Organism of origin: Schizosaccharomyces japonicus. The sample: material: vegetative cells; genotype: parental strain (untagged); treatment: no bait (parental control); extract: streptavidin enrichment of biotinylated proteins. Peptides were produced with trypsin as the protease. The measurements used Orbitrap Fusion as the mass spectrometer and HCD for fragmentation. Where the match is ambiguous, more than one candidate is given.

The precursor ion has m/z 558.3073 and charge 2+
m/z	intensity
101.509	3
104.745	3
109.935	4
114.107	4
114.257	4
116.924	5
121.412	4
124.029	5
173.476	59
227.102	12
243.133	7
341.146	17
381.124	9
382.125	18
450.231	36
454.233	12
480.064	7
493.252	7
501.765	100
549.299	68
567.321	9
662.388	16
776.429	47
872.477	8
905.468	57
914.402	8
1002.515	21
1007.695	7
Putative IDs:
* LPENIVSSTR (0.99)
Modifications: none
Elemental formula: C47H82N14O17
Precursor mass error: +1.6 ppm
Bond coverage: 6 of 9
Neutral mass: 1114.600 Da
Order not fixed by the main ion series: S7-R10
Annotated peaks:
y4 450.231
y5 549.299
y6 662.388
y7 776.429
y8 905.468
y9 1002.515
y9++ 501.765
b4 454.233
b5 567.321
y9-NH3++ 493.252
int PE 227.102
int PEN 341.146